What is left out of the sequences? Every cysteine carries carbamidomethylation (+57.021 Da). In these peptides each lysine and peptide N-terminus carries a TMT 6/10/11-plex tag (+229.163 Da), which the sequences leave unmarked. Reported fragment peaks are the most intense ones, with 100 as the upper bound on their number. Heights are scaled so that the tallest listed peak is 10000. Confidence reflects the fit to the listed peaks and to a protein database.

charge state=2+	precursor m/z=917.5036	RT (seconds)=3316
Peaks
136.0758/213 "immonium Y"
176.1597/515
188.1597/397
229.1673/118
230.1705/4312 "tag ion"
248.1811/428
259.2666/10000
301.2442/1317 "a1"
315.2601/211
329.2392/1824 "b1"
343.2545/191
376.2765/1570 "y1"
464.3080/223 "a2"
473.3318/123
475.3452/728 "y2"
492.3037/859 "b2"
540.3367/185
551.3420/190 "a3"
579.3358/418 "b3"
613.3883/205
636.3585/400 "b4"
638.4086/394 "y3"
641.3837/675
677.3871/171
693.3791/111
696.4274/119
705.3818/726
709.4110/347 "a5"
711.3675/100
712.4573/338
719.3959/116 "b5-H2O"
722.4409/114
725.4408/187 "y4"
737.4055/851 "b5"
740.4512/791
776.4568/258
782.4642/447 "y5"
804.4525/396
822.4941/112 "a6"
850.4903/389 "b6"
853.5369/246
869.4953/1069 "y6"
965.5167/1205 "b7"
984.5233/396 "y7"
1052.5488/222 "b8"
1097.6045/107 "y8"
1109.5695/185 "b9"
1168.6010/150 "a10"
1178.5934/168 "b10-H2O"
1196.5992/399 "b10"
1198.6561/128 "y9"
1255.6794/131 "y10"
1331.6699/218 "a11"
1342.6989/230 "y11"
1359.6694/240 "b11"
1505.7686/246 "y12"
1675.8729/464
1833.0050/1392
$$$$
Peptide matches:
  VYSGTLDSGSYVK [firm]
Elemental formula: C77[13C]8H134N16[15N]2O26
Matched intensity: 52%
Backbone bonds with an ion: 12 of 12
Organism: Bacillus subtilis

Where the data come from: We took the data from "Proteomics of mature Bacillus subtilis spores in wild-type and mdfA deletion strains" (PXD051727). Origin (species): Bacillus subtilis PY79. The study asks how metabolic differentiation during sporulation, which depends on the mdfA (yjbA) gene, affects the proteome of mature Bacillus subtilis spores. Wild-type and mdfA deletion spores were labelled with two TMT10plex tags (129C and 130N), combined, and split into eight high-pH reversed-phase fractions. Experimental condition: strain: PY79; material: mature spores; extract: high pH reversed-phase peptide fraction; fraction: 6. Proteins were proteolysed with trypsin. The instrument used was Orbitrap Fusion.